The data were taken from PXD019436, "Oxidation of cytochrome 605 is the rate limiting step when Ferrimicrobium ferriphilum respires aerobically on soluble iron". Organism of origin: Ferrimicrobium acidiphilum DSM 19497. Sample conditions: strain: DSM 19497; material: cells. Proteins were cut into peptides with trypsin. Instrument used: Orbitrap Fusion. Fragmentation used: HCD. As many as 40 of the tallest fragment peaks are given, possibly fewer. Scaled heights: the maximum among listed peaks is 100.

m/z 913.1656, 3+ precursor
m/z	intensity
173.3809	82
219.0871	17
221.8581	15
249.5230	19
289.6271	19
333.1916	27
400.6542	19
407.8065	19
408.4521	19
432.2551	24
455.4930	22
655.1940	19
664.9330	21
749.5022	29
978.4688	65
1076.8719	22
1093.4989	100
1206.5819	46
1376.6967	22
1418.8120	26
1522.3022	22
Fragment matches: 333.1916 is y3 +TGR, 432.2551 is y4 +V, 978.4688 is y9, 1093.4989 is y10 +N(deam), 1206.5819 is y11 +L, 1376.6967 is y13 +GL, 749.5022 is b8, 1418.8120 is b15
Putative peptide: IGGIPVVLAELLDAGLLN(deam)GDC(cam)LTVTGR, probability 0.90
Mods: deamidation on N18 and carbamidomethylation on C21
Chemical formula: C120H205N31O39S
Share of listed intensity explained: 52%
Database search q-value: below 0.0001
Species: Ferrimicrobium acidiphilum
Stretches of unproven order: I1-L8, A9-A14, G19-T23, T25-R27